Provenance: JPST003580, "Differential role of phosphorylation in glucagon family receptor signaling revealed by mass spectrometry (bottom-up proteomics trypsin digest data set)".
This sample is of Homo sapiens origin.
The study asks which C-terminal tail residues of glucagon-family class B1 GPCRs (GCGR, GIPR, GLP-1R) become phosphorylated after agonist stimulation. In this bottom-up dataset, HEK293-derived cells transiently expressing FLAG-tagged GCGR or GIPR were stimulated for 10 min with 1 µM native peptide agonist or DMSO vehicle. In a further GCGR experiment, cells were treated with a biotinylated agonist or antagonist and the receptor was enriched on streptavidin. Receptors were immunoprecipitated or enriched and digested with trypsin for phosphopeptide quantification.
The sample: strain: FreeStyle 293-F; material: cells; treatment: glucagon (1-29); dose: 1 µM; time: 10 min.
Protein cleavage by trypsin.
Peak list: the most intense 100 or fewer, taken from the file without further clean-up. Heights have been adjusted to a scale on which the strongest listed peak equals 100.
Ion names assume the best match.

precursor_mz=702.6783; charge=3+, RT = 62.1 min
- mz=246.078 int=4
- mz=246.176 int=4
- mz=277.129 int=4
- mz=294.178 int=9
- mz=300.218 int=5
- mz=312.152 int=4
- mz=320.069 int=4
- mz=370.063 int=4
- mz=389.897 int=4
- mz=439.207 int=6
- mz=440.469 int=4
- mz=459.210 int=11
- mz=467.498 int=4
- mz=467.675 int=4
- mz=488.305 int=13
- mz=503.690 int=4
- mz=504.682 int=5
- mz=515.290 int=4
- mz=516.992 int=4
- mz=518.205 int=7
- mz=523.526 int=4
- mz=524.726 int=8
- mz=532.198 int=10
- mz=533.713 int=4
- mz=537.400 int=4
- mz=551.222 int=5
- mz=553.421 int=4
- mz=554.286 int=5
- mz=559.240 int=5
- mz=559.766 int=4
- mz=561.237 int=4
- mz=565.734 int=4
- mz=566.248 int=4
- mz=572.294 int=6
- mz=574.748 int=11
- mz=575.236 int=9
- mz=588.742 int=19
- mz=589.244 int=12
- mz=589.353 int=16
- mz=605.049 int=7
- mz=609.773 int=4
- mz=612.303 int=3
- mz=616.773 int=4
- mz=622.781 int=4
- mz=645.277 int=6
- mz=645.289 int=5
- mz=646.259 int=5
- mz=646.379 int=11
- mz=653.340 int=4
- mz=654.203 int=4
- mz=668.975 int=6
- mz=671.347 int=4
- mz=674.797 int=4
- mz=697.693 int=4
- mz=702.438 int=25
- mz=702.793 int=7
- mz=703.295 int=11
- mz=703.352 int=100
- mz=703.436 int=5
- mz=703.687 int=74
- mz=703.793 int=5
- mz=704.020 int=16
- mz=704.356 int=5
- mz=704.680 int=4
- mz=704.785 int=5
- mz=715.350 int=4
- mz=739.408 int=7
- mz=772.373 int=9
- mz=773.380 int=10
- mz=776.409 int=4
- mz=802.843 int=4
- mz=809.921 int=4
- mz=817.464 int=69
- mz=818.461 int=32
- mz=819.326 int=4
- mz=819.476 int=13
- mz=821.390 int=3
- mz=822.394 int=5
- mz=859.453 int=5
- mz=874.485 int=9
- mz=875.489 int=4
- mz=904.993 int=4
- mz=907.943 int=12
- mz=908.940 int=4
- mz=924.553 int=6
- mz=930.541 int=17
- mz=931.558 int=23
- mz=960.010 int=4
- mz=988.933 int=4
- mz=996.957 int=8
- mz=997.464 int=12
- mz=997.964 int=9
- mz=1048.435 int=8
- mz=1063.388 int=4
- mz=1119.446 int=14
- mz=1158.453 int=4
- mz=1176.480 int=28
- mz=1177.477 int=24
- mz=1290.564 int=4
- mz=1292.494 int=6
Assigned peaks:
* 246.176 = y2
* 439.207 = int(PHFG)
* 459.210 = int(DLTE)
* 488.305 = y4
* 588.742 = b9^2+
* 589.244 = b9^2+ M+1
* 589.353 = y5
* 645.289 = b10^2+
* 772.373 = b6
* 817.464 = y7
* 818.461 = y7 M+1
* 930.541 = y8
* 1158.453 = b9-18
* 1176.480 = b9
* 1177.477 = b9 M+1
Proposed peptide: [+57.0215]-IPHFGYC[+57.0215]DEIDLTELVK (0.25); else IPH[+57.0215]FGYC[+57.0215]DEIDLTELVK (0.15); else something unlisted (0.60)
Localization is not certain.
Neutral mass: 2105.013 Da